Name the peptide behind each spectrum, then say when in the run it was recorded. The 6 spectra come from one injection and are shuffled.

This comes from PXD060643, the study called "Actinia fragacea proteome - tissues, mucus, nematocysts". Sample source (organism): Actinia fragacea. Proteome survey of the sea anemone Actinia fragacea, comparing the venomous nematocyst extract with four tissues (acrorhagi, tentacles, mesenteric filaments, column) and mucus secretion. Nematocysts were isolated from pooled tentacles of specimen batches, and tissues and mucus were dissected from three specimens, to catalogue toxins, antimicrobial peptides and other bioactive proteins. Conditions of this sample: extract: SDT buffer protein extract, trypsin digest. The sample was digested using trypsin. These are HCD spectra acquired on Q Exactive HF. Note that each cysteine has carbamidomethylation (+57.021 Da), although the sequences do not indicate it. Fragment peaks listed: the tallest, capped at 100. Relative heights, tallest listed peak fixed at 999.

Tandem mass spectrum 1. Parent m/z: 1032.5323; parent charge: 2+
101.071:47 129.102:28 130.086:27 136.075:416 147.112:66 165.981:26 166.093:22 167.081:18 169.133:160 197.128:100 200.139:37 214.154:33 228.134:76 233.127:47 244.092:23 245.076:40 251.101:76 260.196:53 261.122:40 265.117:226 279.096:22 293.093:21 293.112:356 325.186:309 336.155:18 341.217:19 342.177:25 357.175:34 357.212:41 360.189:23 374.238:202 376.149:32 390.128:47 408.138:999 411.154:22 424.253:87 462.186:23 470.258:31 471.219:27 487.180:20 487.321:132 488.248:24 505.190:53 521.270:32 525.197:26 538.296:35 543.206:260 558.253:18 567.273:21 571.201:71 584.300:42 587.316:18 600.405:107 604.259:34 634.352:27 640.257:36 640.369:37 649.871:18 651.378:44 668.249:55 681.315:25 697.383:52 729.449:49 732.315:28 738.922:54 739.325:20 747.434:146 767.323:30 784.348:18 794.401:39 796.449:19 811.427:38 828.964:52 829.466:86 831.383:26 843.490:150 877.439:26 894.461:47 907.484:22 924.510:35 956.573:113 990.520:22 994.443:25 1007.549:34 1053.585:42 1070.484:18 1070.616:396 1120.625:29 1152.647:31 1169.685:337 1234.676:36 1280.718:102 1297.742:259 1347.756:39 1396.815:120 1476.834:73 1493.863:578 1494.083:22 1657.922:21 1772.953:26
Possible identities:
1) YEDYPVQVNLNELLNIK, probability 0.99
Peak identities: 147.112 is y1 | 260.196 is y2 | 374.238 is y3 | 487.321 is y4 | 600.405 is y5 | 729.449 is y6 | 843.490 is y7 | 956.573 is y8 | 1070.616 is y9 | 1169.685 is y10 | 1297.742 is y11 | 1396.815 is y12 | 1493.863 is y13 | 747.434 is y13(2+) | 828.964 is y14(2+) | 293.112 is b2 | 408.138 is b3 | 571.201 is b4 | 668.249 is b5 | 767.323 is b6 | 994.443 is b8 | 129.102 is y1-H2O | 130.086 is y1-NH3 | 357.212 is y3-NH3 | 1053.585 is y9-NH3 | 1152.647 is y10-NH3 | 1280.718 is y11-NH3 | 640.369 is y11-H2O(2+) | 1476.834 is y13-NH3 | 738.922 is y13-NH3(2+) | 390.128 is b3-H2O | 265.117 is a2 | 543.206 is a4 | 640.257 is a5 | 739.325 is a6 | 169.133 is int. PV-CO | 197.128 is int. PV | 200.139 is int. VQ-CO | 228.134 is int. VQ | 233.127 is int. YP-CO | 244.092 is int. NE | 245.076 is int. ED | 251.101 is int. DY-CO | 261.122 is int. YP | 279.096 is int. DY | 325.186 is int. PVQ | 341.217 is int. LLN | 342.177 is int. QVN | 357.175 is int. LNE | 360.189 is int. YPV | 376.149 is int. DYP | 424.253 is int. PVQV | 470.258 is int. LNEL | 471.219 is int. NLNE | 488.248 is int. YPVQ | 505.190 is int. EDYP | 538.296 is int. PVQVN | 651.378 is int. PVQVNL | 101.071 is imm(Q) | 136.075 is imm(Y) | 829.466 is y14(2+) M+1
Elution time: 75.0 minutes

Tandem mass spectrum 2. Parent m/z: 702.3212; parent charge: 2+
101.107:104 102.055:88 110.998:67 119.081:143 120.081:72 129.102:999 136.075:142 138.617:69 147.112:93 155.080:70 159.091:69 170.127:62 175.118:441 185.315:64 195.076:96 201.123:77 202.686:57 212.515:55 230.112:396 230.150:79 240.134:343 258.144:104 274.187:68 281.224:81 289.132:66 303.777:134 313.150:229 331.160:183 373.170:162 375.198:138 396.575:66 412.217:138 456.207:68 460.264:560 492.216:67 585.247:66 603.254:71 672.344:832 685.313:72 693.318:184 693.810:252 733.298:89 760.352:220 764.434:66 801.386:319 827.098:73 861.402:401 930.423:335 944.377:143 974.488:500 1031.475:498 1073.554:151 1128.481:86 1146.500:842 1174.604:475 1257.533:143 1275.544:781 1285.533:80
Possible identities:
1) KEDTEEPDWVR, probability 0.90
Peak identities: 175.118 is y1 | 274.187 is y2 | 460.264 is y3 | 672.344 is y5 | 801.386 is y6 | 930.423 is y7 | 1031.475 is y8 | 1146.500 is y9 | 1275.544 is y10 | 258.144 is b2 | 373.170 is b3 | 603.254 is b5 | 944.377 is b8 | 1128.481 is y9-H2O | 1257.533 is y10-H2O | 240.134 is b2-H2O | 456.207 is b4-H2O | 585.247 is b5-H2O | 101.107 is a1 | 230.150 is a2 | 693.318 is p-H2O(2+) | 693.810 is p-NH3(2+) | 102.055 is imm(E) | 159.091 is imm(W)
Elution time: 25.2 minutes

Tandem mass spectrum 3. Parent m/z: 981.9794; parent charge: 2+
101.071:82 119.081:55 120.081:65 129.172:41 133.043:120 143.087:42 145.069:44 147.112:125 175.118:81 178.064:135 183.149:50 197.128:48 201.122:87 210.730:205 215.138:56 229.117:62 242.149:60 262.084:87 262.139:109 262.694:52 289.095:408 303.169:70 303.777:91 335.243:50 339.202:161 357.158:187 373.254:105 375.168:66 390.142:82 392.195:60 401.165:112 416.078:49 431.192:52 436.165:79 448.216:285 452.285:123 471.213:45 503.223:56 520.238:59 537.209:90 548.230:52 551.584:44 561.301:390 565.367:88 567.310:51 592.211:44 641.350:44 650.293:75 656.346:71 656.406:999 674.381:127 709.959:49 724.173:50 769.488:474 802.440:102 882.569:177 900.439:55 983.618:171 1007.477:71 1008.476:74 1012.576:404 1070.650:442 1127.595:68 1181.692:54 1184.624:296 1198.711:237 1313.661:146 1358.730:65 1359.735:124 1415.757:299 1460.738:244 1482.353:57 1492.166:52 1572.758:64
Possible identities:
1) ITCQFEGDPIQIIWDK, probability 0.99
Peak identities: 147.112 is y1 | 262.139 is y2 | 448.216 is y3 | 561.301 is y4 | 674.381 is y5 | 802.440 is y6 | 1012.576 is y8 | 1127.595 is y9 | 1184.624 is y10 | 1313.661 is y11 | 1460.738 is y12 | 215.138 is b2 | 375.168 is b3 | 503.223 is b4 | 650.293 is b5 | 431.192 is y3-NH3 | 197.128 is b2-H2O | 357.158 is b3-H2O | 339.202 is int. PIQ | 390.142 is int. TCQ | 436.165 is int. CQF | 452.285 is int. PIQI | 537.209 is int. TCQF | 565.367 is int. PIQII | 101.071 is imm(Q) | 120.081 is imm(F) | 133.043 is imm(C(cam))
Elution time: 73.1 minutes

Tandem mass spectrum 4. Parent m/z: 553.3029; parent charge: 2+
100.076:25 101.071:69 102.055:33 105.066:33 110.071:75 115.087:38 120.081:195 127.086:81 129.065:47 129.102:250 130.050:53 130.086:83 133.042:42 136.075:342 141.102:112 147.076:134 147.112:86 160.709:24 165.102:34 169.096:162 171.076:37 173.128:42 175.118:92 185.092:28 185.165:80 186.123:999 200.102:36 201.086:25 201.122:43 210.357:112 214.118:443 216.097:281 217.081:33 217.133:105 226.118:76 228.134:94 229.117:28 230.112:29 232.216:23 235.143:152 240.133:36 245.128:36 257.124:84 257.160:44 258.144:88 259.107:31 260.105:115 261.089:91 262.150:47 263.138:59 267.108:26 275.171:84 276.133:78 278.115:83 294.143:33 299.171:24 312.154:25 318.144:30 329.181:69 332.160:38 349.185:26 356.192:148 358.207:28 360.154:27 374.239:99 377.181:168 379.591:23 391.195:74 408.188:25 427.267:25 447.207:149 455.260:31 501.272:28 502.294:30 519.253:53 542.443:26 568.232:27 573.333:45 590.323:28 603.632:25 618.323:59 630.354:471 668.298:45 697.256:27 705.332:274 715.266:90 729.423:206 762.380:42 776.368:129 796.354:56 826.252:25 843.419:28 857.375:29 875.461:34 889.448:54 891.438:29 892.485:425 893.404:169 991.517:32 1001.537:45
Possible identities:
1) NVYVGAQVQK, probability 0.99
Peak identities: 147.112 is y1 | 275.171 is y2 | 374.239 is y3 | 502.294 is y4 | 573.333 is y5 | 630.354 is y6 | 729.423 is y7 | 892.485 is y8 | 214.118 is b2 | 377.181 is b3 | 129.102 is y1-H2O | 130.086 is y1-NH3 | 257.160 is y2-H2O | 258.144 is y2-NH3 | 875.461 is y8-NH3 | 360.154 is b3-NH3 | 186.123 is a2 | 349.185 is a3 | 228.134 is int. VGA | 257.124 is int. GAQ | 299.171 is int. AQV | 356.192 is int. QVQ | 391.195 is int. YVGA | 101.071 is imm(Q) | 136.075 is imm(Y)
Elution time: 20.5 minutes

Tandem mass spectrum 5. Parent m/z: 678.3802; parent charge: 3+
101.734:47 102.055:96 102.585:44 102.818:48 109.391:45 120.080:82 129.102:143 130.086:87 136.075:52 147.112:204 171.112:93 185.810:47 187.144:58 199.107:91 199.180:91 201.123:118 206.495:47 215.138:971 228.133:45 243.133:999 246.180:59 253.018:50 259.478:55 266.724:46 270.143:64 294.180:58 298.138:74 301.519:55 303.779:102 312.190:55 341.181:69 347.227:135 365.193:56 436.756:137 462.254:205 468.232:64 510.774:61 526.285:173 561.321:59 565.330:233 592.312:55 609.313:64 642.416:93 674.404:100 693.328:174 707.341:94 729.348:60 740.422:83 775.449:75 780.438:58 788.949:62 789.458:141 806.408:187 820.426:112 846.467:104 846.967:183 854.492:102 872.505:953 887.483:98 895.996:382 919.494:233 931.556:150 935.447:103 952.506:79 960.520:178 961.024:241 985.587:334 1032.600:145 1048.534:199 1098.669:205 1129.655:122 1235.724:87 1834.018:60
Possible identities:
1) IEVDVQNHLIPTLVDTVK, probability 0.99
Peak identities: 147.112 is y1 | 246.180 is y2 | 347.227 is y3 | 462.254 is y4 | 561.321 is y5 | 674.404 is y6 | 775.449 is y7 | 872.505 is y8 | 436.756 is y8(2+) | 985.587 is y9 | 1098.669 is y10 | 1235.724 is y11 | 788.949 is y14(2+) | 846.467 is y15(2+) | 895.996 is y16(2+) | 960.520 is y17(2+) | 243.133 is b2 | 935.447 is b8 | 468.232 is b8(2+) | 1048.534 is b9 | 129.102 is y1-H2O | 130.086 is y1-NH3 | 854.492 is y8-H2O | 780.438 is y14-NH3(2+) | 887.483 is y16-NH3(2+) | 215.138 is a2 | 171.112 is int. PT-CO | 199.107 is int. PT | 201.123 is int. TV | 228.133 is int. VQ | 294.180 is int. IPT-H2O | 312.190 is int. IPT | 365.193 is int. NHL | 526.285 is int. PTLVD | 102.055 is imm(E) | 846.967 is y15(2+) M+1 | 961.024 is y17(2+) M+1
Elution time: 64.2 minutes

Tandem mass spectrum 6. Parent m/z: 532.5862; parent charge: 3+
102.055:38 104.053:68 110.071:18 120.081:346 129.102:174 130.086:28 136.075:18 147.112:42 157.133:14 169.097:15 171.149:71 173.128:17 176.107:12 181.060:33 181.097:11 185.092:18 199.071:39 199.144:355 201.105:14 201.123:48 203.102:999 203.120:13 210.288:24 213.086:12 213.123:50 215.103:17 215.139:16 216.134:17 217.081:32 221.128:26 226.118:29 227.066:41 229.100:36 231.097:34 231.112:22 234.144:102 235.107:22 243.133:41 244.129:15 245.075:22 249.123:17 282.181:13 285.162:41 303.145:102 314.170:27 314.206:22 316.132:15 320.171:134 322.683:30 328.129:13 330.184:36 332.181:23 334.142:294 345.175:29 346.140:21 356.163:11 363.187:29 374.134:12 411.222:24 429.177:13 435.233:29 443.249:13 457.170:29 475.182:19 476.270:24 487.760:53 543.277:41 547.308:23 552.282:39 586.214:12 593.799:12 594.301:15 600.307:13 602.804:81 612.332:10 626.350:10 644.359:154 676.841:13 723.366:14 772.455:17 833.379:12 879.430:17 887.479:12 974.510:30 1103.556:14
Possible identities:
1) EDFTESDKPAIESK, probability 0.99
Peak identities: 147.112 is y1 | 234.144 is y2 | 363.187 is y3 | 476.270 is y4 | 547.308 is y5 | 644.359 is y6 | 322.683 is y6(2+) | 772.455 is y7 | 887.479 is y8 | 974.510 is y9 | 487.760 is y9(2+) | 1103.556 is y10 | 552.282 is y10(2+) | 602.804 is y11(2+) | 245.075 is b2 | 129.102 is y1-H2O | 130.086 is y1-NH3 | 216.134 is y2-H2O | 345.175 is y3-H2O | 626.350 is y6-H2O | 314.170 is y6-NH3(2+) | 543.277 is y10-H2O(2+) | 593.799 is y11-H2O(2+) | 227.066 is b2-H2O | 374.134 is b3-H2O | 475.182 is b4-H2O | 102.055 is a1 | 217.081 is a2 | 282.181 is int. PAI | 411.222 is int. PAIE | 120.081 is imm(F) | 594.301 is y11-H2O(2+) M+1
Elution time: 24.3 minutes